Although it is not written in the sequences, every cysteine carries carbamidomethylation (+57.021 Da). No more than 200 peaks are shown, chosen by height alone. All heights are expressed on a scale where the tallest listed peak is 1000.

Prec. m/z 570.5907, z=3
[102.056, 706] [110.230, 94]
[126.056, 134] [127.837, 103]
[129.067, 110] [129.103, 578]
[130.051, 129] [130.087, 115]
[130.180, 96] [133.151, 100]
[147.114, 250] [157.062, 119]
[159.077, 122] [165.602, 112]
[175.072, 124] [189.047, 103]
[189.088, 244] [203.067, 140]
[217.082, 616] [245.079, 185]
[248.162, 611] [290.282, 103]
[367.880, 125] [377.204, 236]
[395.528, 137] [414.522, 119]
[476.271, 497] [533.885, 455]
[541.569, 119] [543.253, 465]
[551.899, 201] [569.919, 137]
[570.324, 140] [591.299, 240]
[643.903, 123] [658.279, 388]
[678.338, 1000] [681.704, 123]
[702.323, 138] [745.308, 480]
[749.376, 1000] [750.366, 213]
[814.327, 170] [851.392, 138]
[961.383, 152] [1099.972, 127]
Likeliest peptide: QREEN[Deamidated]SSEASDVETK, probability 0.90; else Q[Deamidated]REENSSEASDVETK, probability 0.10
Modified residues: deamidation on N5
Chemical formula: C66H108N20O33
Error: +6.7 ppm
Bonds covered: 10 of 14
Source protein: Nesprin-2 (SYNE2, Q8WXH0)
Residues: 3215-3229
Taxon: Homo sapiens
Measured neutral mass: 1708.750 Da
Stretches of unproven order: Q1-E4, S7-E8
Assigned peaks (best match): imm E = 102.06, y1-H2O = 129.10, y1-NH3 = 130.09, y1 = 147.11, internal-SS-H2O = 157.06, internal-AS = 159.08, internal-SS = 175.07, internal-SE-CO = 189.09, internal-N[Deamidated]S = 203.07, internal-SE = 217.08, internal-EN[Deamidated] = 245.08, y2 = 248.16, y3 = 377.20, y4 = 476.27, b4 = 543.25, y5 = 591.30, b5 = 658.28, y6 = 678.34, b6 = 745.31, y7 = 749.38, b7-H2O = 814.33, b8 = 961.38

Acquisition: Sampled organism(s): Homo sapiens. Recorded for this sample: material: colorectal tissue, microdissected cells (FFPE); clinical group: adenoma. Protein digestion was performed with trypsin. Fragmentation | HCD.